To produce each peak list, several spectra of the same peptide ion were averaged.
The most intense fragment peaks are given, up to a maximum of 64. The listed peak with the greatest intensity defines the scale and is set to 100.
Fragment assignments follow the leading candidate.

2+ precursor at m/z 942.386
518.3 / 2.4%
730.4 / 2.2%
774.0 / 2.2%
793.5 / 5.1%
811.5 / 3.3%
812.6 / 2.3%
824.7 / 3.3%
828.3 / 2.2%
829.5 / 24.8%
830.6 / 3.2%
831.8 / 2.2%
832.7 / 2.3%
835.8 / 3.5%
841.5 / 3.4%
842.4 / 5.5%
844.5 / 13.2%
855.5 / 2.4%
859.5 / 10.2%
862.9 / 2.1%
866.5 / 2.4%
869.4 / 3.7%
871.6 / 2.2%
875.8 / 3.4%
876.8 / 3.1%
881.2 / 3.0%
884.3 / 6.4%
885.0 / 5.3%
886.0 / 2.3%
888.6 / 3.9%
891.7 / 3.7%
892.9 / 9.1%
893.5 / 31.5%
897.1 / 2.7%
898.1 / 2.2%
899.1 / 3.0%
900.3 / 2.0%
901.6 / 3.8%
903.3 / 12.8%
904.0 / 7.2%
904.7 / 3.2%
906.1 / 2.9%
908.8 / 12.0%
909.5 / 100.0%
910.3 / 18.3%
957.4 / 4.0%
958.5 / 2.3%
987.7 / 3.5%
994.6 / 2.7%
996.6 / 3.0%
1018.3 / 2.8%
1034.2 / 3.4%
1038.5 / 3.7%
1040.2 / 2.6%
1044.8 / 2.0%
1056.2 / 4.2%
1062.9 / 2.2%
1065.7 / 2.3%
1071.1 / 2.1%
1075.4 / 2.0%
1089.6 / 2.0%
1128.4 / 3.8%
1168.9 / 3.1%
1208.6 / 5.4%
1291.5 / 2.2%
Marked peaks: precursor-98^2+ 893.5, y8-98 829.5, b8-98 859.5, b8 957.4, y9-18 1038.5, y8-98 13C 830.6, b7 828.3, b7-98 730.4
Leading candidate: SIQAS[Phospho]NFEPSGS[Phospho]MQLK (confidence 45%); or SIQAS[Phospho]NFEPS[Phospho]GSMQLK (confidence 40%); or another sequence or form (confidence 15%)
Positional isomers that this scan does not fully resolve.

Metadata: Species sampled: Plasmodium falciparum. Fragmentation used: CID. Low-resolution MS/MS; allow 0.5 m/z on fragment masses.